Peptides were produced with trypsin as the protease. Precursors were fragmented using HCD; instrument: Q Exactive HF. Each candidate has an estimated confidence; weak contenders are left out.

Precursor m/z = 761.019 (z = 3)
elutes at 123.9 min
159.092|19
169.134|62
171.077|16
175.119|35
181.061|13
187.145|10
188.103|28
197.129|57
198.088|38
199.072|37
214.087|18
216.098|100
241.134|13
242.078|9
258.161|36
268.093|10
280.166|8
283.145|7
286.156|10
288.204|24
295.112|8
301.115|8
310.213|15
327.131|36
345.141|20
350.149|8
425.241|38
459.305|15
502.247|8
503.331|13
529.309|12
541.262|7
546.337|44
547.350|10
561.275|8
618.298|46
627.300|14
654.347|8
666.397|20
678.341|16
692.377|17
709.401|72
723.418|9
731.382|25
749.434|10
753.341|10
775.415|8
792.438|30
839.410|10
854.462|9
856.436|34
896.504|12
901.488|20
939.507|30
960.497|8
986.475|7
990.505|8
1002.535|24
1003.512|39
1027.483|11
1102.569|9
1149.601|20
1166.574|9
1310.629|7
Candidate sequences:
- NTEPVLDSDGSYFM(ox)YSK(carb)LR (0.90)
Molecular formula: C99H149N25O35S
Bond coverage: 14 of 18
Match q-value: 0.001
Measured neutral mass: 2280.035 Da
Order not shown by the fragments: N1-T2, P4-V5, D7-D9
Fragment ions:
m/z 169.134: internal-PV-CO
m/z 175.119: y1+
m/z 188.103: a2+
m/z 197.129: internal-PV
m/z 198.088: b2-H2O+
m/z 199.072: b2-NH3+
m/z 216.098: b2+
m/z 288.204: y2+
m/z 295.112: internal-FM(ox)
m/z 310.213: internal-PVL
m/z 327.131: b3-H2O+
m/z 345.141: b3+
m/z 425.241: internal-PVLD
m/z 459.305: y3+
m/z 529.309: y4-NH3+
m/z 541.262: b5+
m/z 546.337: y4+
m/z 618.298: y9-H2O++
m/z 627.300: y9++
m/z 654.347: b6+
m/z 692.377: y5-NH3+
m/z 709.401: y5+
m/z 792.438: y6-CH4SO+
m/z 839.410: y6-NH3+
m/z 856.436: y6+
m/z 939.507: y7-CH4SO+
m/z 986.475: y7-NH3+
m/z 1003.512: y7+
m/z 1102.569: y8-CH4SO+
m/z 1166.574: y8+
m/z 1310.629: y10+